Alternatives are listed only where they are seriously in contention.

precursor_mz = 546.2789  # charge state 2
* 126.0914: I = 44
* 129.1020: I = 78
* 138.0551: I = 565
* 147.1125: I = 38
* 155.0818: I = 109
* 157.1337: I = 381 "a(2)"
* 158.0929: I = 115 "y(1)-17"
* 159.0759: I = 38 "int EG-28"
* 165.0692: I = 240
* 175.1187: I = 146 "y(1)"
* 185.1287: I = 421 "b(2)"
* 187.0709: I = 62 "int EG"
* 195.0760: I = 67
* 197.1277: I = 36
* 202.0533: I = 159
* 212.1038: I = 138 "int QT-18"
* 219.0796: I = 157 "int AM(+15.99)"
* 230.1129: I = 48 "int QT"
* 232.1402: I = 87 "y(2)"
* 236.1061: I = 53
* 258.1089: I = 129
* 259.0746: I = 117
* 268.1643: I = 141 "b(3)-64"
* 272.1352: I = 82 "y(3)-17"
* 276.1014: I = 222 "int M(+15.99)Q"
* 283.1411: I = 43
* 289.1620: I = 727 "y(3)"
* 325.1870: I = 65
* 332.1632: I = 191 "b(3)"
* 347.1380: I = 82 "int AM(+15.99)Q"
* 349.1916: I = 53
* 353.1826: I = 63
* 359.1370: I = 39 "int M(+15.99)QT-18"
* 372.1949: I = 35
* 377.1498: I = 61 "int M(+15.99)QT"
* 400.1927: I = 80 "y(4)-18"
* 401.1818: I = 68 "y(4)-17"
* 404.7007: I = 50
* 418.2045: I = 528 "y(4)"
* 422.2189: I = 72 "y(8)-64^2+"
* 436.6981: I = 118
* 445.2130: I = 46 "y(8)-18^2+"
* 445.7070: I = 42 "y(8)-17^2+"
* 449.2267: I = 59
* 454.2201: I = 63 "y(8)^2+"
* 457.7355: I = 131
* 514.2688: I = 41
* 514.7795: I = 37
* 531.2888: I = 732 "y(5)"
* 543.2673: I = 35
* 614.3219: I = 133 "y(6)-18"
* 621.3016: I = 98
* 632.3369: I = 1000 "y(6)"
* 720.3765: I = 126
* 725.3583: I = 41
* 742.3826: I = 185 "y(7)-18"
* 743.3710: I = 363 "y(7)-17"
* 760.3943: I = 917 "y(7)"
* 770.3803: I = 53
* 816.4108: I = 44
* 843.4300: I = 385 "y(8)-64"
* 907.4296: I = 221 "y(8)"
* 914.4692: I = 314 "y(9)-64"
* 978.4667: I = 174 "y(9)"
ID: IAM(+15.99)QTLEGGR
How sure: very high, 99%
Competing matches: none
Modifications: oxidation on M3
Molecular formula: C44H78N14O16S
Calculated monoisotopic mass: 1090.5441 Da
Bonds covered: 9 of 9
Measured neutral mass: 1090.543 Da

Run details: Recorded for this sample: organism: Clostridium kluyveri-dominated enrichment culture; material: cell pellet; medium: mineral medium. Proteins were cut into peptides with trypsin. Spectra from Q Exactive, fragmentation method HCD.